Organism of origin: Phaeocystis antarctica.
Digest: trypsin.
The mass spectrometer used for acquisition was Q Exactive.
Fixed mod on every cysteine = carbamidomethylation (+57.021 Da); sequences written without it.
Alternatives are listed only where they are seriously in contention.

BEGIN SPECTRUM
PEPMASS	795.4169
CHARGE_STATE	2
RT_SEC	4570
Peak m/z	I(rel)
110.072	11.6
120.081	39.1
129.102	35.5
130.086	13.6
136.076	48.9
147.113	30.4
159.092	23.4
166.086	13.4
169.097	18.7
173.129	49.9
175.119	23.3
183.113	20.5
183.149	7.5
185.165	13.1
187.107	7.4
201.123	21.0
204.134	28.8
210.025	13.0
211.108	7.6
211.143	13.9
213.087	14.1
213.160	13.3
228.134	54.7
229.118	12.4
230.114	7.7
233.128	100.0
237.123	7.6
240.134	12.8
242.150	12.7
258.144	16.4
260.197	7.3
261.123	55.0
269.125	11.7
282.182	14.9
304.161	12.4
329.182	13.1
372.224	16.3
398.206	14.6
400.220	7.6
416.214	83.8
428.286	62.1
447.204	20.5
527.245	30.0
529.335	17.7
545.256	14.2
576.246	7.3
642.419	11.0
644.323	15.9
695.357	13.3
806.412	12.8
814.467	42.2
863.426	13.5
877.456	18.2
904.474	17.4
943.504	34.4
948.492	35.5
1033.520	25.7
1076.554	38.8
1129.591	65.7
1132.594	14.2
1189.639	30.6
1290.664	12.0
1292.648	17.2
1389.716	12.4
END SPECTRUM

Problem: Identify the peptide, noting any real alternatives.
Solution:
1) TVPYWEGDITPALK [99%]

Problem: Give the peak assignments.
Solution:
y1-H2O 129.102
y1-NH3 130.086
Imm-Y 136.076
y1 147.113
Imm-W 159.092
a2 173.129
b2-H2O 183.113
b2 201.123
y2 260.197
internal PAL 282.182
y4 428.286
internal PYW 447.204
y5 529.335
internal PYWE 576.246
y6 642.419
y12^2+ 695.357
y8 814.467
y9 943.504
y10 1129.591
y11 1292.648
y12 1389.716